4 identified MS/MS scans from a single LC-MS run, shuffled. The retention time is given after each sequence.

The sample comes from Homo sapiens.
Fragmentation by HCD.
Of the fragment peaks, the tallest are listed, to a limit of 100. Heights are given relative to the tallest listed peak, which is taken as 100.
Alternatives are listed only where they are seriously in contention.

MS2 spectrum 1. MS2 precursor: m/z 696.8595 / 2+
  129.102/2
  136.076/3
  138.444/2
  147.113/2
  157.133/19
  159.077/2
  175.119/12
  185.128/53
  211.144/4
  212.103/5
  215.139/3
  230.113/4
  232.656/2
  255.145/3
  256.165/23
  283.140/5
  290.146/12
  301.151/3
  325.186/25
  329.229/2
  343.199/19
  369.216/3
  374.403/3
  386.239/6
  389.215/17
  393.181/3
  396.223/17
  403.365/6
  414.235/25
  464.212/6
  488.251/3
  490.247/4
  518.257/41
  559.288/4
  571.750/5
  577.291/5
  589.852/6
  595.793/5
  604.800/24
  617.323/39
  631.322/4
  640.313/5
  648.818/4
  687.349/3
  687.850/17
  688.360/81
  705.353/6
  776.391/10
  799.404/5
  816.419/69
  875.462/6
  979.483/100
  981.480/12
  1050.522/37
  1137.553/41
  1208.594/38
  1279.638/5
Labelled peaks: [(175.12, "y1"), (290.15, "y2"), (389.22, "y3"), (518.26, "y4"), (617.32, "y5"), (688.36, "y6"), (816.42, "y7"), (979.48, "y8"), (490.25, "y8²⁺"), (1050.52, "y9"), (1137.55, "y10"), (1208.59, "y11"), (604.80, "y11²⁺"), (1279.64, "y12"), (640.31, "y12²⁺"), (185.13, "b2"), (256.17, "b3"), (343.20, "b4"), (414.24, "b5"), (577.29, "b6"), (705.35, "b7"), (776.39, "b8"), (875.46, "b9"), (799.40, "y7-NH3"), (595.79, "y11-H2O²⁺"), (325.19, "b4-H2O"), (396.22, "b5-H2O"), (559.29, "b6-H2O"), (687.35, "b7-H2O"), (157.13, "a2"), (386.24, "a5"), (687.85, "p-H2O²⁺"), (159.08, "internal AS"), (212.10, "internal AAS-H2O"), (230.11, "internal AAS"), (301.15, "internal AASA"), (136.08, "immonium Y")]
Possible sequences: {"LAASAYQAVEVDR": "very high, 99%"}
Recorded at 35.5 min

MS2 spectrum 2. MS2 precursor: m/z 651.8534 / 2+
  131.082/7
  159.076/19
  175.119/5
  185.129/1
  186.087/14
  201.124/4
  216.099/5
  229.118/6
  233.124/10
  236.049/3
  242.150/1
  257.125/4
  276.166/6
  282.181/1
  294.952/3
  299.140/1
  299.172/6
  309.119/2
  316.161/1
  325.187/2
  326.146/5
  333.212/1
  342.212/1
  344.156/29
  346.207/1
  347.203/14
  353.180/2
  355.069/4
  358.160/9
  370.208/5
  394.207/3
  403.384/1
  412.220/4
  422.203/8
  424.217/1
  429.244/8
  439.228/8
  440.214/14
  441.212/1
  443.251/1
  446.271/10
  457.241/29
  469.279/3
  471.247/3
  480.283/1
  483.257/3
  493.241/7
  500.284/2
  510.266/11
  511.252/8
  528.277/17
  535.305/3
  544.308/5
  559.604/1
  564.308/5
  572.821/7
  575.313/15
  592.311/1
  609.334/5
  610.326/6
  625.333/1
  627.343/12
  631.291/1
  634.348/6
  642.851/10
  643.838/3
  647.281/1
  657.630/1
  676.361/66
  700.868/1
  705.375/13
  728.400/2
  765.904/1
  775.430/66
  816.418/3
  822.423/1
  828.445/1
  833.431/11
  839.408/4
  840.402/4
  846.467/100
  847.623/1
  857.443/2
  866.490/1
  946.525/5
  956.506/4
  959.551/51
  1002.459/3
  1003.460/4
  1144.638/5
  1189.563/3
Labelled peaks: [(175.12, "y1"), (276.17, "y2"), (347.20, "y3"), (446.27, "y4"), (575.31, "y5"), (676.36, "y6"), (775.43, "y7"), (846.47, "y8"), (959.55, "y9"), (480.28, "y9²⁺"), (544.31, "y10²⁺"), (1144.64, "y11"), (572.82, "y11²⁺"), (159.08, "b2"), (216.10, "b3"), (344.16, "b4"), (457.24, "b5"), (528.28, "b6"), (627.34, "b7"), (728.40, "b8"), (857.44, "b9"), (956.51, "b10"), (429.24, "y4-NH3"), (535.31, "y10-H2O²⁺"), (564.31, "y11-NH3²⁺"), (326.15, "b4-H2O"), (439.23, "b5-H2O"), (440.21, "b5-NH3"), (510.27, "b6-H2O"), (511.25, "b6-NH3"), (609.33, "b7-H2O"), (610.33, "b7-NH3"), (840.40, "b9-NH3"), (131.08, "a2"), (316.16, "a4"), (500.28, "a6"), (642.85, "p-H2O²⁺"), (185.13, "internal LA"), (186.09, "internal GQ"), (201.12, "internal VT"), (229.12, "internal EV"), (242.15, "internal QL"), (257.13, "internal AGQ"), (299.17, "internal GQL"), (370.21, "internal AGQL")]
Possible sequences: {"SAGQLAVTEVATR": "very high, 99%"}
Recorded at 35.5 min

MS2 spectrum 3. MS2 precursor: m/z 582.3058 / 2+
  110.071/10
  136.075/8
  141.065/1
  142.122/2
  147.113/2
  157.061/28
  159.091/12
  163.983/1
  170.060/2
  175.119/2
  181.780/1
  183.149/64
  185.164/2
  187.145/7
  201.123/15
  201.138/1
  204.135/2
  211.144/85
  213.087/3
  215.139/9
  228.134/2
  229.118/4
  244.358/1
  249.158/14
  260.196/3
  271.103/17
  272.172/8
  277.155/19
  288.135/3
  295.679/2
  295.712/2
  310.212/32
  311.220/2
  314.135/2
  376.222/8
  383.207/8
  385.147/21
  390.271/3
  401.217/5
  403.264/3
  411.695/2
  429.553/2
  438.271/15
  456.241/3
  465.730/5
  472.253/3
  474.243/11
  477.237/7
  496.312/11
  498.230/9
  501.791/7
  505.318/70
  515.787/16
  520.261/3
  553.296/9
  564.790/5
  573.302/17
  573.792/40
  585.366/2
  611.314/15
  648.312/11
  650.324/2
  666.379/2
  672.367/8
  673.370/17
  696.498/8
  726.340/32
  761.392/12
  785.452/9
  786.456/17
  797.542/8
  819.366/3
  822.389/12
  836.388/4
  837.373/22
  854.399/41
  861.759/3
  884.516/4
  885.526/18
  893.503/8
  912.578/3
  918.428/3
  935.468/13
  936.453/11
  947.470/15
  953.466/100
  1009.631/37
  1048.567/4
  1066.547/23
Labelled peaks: [(271.10, "y2"), (385.15, "y3"), (498.23, "y4"), (611.31, "y5"), (726.34, "y6"), (854.40, "y7"), (953.47, "y8"), (477.24, "y8²⁺"), (1066.55, "y9"), (211.14, "b2"), (310.21, "b3"), (438.27, "b4"), (553.30, "b5"), (666.38, "b6"), (893.50, "b8"), (515.79, "b9²⁺"), (836.39, "y7-H2O"), (837.37, "y7-NH3"), (183.15, "a2"), (573.30, "p-H2O²⁺"), (573.79, "p-NH3²⁺"), (201.12, "internal DL-CO"), (228.13, "internal VQ"), (229.12, "internal DL"), (456.24, "internal LVQD"), (110.07, "immonium H")]
Possible sequences: {"PLVQDLLNHD": "very high, 99%"}
Recorded at 48.4 min

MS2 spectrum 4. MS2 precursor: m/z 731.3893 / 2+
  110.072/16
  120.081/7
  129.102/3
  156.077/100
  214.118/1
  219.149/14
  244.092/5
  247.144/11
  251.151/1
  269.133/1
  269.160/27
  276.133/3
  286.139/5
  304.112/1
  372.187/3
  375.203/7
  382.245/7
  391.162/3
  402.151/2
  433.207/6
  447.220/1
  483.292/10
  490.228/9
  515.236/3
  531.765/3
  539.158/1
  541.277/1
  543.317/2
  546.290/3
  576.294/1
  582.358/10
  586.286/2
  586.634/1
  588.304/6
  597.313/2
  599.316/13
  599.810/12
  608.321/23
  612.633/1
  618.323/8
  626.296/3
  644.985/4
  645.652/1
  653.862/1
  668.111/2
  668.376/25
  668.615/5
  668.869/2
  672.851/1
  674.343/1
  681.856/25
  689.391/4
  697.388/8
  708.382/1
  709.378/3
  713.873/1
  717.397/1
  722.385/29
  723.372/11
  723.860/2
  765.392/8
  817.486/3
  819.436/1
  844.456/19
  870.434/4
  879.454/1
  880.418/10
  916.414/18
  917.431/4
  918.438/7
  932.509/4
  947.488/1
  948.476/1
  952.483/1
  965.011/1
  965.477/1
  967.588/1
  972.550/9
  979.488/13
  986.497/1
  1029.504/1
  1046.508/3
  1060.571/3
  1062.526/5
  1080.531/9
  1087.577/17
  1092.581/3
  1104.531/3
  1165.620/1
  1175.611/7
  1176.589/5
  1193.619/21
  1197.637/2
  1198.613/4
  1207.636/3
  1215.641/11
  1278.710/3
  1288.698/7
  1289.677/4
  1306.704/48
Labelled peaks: [(156.08, "y1"), (269.16, "y2"), (382.25, "y3"), (483.29, "y4"), (582.36, "y5"), (697.39, "y6"), (844.46, "y7"), (972.55, "y8"), (1087.58, "y9"), (1215.64, "y10"), (608.32, "y10²⁺"), (681.86, "y11²⁺"), (247.14, "b2"), (375.20, "b3"), (490.23, "b4"), (618.32, "b5"), (765.39, "b6"), (880.42, "b7"), (979.49, "b8"), (1080.53, "b9"), (1193.62, "b10"), (597.31, "b10²⁺"), (1306.70, "b11"), (251.15, "y2-H2O"), (1198.61, "y10-NH3"), (599.32, "y10-H2O²⁺"), (599.81, "y10-NH3²⁺"), (672.85, "y11-H2O²⁺"), (1062.53, "b9-H2O"), (531.77, "b9-H2O²⁺"), (1175.61, "b10-H2O"), (1176.59, "b10-NH3"), (588.30, "b10-H2O²⁺"), (1288.70, "b11-H2O"), (1289.68, "b11-NH3"), (219.15, "a2"), (1165.62, "a10"), (1278.71, "a11"), (722.39, "p-H2O²⁺"), (244.09, "internal QD"), (276.13, "internal FQ"), (372.19, "internal QDK"), (391.16, "internal FQD"), (110.07, "immonium H"), (120.08, "immonium F")]
Possible sequences: {"VFQDKFDVTLLH": "very high, 99%"}
Recorded at 49.5 min